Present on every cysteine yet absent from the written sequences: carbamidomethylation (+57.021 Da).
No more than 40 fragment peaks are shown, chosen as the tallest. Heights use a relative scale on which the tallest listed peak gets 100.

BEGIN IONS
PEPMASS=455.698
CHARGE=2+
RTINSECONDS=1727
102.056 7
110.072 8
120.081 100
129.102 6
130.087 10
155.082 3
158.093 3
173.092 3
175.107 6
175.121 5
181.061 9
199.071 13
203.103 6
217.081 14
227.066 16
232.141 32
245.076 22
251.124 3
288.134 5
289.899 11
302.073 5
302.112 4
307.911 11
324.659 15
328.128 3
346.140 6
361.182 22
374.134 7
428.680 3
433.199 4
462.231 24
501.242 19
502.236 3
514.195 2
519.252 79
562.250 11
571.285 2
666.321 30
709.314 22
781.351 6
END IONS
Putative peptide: EDFGTEGR
Reliability: 99%
Competing matches: none
Mods: none
Formula: C37H55N11O16
Cleavages seen: 7 of 7
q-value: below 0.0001
Precursor neutral mass: 909.381 Da
Stretches of unproven order: none
Identified fragments: 175.121 [y1] | 232.141 [y2] | 361.182 [y3] | 462.231 [y4] | 519.252 [y5] | 666.321 [y6] | 781.351 [y7] | 245.076 [b2] | 158.093 [y1-NH3] | 501.242 [y5-H2O] | 251.124 [y5-H2O(2+)] | 324.659 [y6-H2O(2+)] | 227.066 [b2-H2O] | 374.134 [b3-H2O] | 102.056 [a1] | 217.081 [a2] | 120.081 [F immonium]

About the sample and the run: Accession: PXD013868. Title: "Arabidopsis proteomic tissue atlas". The sample was prepared from Arabidopsis thaliana. Sample details: strain: Columbia-0; genotype: wild type. Digestion: trypsin. Setup: Q Exactive HF, HCD.